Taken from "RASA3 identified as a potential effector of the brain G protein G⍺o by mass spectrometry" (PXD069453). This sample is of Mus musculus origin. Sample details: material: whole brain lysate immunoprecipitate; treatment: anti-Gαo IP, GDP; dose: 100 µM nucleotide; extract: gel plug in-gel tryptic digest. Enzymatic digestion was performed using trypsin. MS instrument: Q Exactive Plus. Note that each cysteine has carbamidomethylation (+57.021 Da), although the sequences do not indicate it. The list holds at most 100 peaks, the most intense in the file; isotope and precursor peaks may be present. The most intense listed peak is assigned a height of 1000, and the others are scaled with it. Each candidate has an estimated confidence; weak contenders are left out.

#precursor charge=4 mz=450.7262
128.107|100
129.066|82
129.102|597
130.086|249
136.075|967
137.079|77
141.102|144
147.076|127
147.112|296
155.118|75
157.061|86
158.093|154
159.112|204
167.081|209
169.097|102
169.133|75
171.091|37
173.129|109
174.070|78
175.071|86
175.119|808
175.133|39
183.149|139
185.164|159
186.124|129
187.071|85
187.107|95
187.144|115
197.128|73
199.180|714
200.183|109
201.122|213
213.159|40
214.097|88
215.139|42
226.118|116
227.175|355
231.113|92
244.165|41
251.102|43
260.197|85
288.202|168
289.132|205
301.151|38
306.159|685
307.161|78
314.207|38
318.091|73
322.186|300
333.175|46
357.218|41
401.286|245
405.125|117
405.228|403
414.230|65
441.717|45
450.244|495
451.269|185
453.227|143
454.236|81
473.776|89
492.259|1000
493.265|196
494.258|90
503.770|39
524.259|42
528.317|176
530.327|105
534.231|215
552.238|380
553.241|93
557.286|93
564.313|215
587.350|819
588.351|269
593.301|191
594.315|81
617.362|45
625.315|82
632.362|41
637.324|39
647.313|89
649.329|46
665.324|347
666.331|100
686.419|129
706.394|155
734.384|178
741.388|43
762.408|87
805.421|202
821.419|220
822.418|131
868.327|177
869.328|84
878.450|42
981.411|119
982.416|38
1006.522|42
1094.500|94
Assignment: ILSSDDYGKDLTSVMR
Confidence in the match: high, 99%
Alternatives: none
PTMs: none | Error: -0.8 ppm | Share of listed intensity explained: 39% | Backbone bonds with an ion: 10 of 15 | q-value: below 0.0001
Matched peaks: 492.259 y4, 136.075 imm Y, 175.119 y1, 199.180 a2, 306.159 y2, 405.228 y3, 227.175 b2, 821.419 y7, 289.132 y2-NH3, 493.265 y4 isotope, 593.301 y5, 706.394 y6, 158.093 y1-NH3, 822.418 y7 isotope, 405.125 SSDD internal, 200.183 a2 isotope, 1094.500 b10, 307.161 y2 isotope, 137.079 imm Y isotope, 318.091 SDD internal, 414.230 GKDL internal, 503.770 y9++, 314.207 b3, 301.151 GKD internal